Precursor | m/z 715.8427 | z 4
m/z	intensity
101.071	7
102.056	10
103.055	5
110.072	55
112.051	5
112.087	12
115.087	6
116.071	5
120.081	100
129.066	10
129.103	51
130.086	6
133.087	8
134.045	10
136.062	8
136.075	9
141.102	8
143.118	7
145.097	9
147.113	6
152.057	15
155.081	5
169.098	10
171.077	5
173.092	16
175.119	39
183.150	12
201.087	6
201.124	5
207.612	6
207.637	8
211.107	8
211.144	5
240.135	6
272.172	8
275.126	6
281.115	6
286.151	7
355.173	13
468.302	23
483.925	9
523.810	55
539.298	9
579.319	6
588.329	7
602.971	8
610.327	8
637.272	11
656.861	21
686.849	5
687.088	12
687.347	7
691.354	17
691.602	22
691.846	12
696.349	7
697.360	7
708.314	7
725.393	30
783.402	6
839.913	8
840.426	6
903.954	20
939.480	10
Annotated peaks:
y1 +R: 175.119
y4 +PPV: 468.302
y9^2: 523.810
y10^2 +E: 588.329
y11^2 +H: 656.861
y12^2 +H: 725.393
y12^3: 483.925
y14^2 +ND: 839.913
y16^2 +GA: 903.954
y16^3: 602.971
y17^2 +A: 939.480
b2 +RE: 286.151
b5 +S[+79.9663]LA: 637.272
b6 +A: 708.314
y5-H2O: 579.319
b3-H3PO4: 355.173
b5-H3PO4: 539.298
b6-H3PO4: 610.327
b7-H3PO4: 697.360
prec-H3PO4^4: 691.354
internal AG-CO: 101.071
internal AG: 129.066
internal TA-CO: 145.097
internal TA-H2O: 155.081
internal TA: 173.092
internal HH: 275.126
immonium E: 102.056
immonium H: 110.072
immonium R-NH3: 112.087
prec-H3PO4^4 iso1: 691.602
Top candidate: RES[+79.9663]LAASSTAGANDHHEPPVREPPVR (secure, 99%)
Modifications: phosphorylation on S3 | Intensity explained: 54% | Backbone bonds with an ion: 12 of 25 | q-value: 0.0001 | Precursor neutral mass: 2859.342 Da | Order not fixed by the main ion series: R1-E2, S3-A5, S7-T9, G11-A12, N13-D14, P18-E22, P23-V25

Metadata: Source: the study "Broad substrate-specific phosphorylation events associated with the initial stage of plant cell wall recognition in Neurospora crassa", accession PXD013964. Origin (species): Neurospora crassa. Sample conditions: strain: FGSC 2489; genotype: wild type; medium: Vogel's salts, pre-grown on 2% sucrose; treatment: cellobiose; dose: 0.5%; time: 2 minute; extract: IMAC phosphopeptide enrichment. The proteins had been digested by trypsin. Recorded on Q Exactive.